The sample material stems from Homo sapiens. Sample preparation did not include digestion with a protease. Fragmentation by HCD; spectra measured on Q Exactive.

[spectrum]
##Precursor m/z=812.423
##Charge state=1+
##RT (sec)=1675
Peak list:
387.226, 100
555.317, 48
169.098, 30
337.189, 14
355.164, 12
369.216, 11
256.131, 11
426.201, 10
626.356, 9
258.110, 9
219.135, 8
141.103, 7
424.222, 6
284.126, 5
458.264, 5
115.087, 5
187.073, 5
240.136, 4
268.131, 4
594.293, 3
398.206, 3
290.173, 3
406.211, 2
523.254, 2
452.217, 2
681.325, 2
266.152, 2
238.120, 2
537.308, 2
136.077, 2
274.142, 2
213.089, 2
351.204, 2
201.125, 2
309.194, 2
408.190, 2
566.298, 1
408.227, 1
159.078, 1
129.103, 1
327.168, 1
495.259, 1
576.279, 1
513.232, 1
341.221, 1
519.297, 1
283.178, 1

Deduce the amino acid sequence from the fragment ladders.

Converting the precursor at m/z 812.423 (1+) to neutral mass gives 811.416 Da.

y series, C-terminal residue first, counted from water plus a proton (19.018):
y2 219.135: +200.117 = a gap that may be L/I + S, or T + V (this step gives no order)
y3 290.173: +71.038 = A
y4 387.226: +97.053 = P
y5 458.264: +71.038 = A
y6 555.317: +97.053 = P
y7 626.356: +71.039 = A
MH+ minus the last y ion: 186.07 = a gap that may be W, or A + D, or E + G (this step gives no order)

The b ions, taken from the N-terminus, build up from a proton (1.007):
b? 187.073: +186.066 = a gap that may be W, or A + D, or E + G (this step gives no order)
b? 258.110: +71.037 = A
b? 355.164: +97.054 = P
b? 426.201: +71.037 = A
b? 523.254: +97.053 = P
b? 594.293: +71.039 = A
b? 681.325: +87.032 = S
End of the b ladder to MH+ - H2O: 113.09 = L/I

What the steps support is <gap 186.066>APAPASL; they leave the rest open. Mass does not tell L from I, so L stands for either.

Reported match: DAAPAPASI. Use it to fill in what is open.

Gap 186.066 -> DA (186.064)
The whole peptide comes to 811.408 Da, against 811.416 measured.

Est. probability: 99%
Ions assigned: 141.103 (int(AP-CO)), 159.078 (a2), 169.098 (int(AP)), 187.073 (b2), 201.125 (y2-H2O), 219.135 (y2), 238.120 (int(PAS-H2O)), 240.136 (int(AAP)), 256.131 (int(PAS)), 258.110 (b3), 266.152 (int(PAP)), 290.173 (y3), 327.168 (a4), 337.189 (int(APAP)), 355.164 (b4), 369.216 (y4-H2O), 387.226 (y4), 398.206 (a5), 408.190 (b5-H2O), 424.222 (int(PAPAS)), 426.201 (b5), 458.264 (y5), 495.259 (a6), 523.254 (b6), 537.308 (y6-H2O), 555.317 (y6), 566.298 (a7), 576.279 (b7-H2O), 594.293 (b7), 626.356 (y7), 681.325 (b8)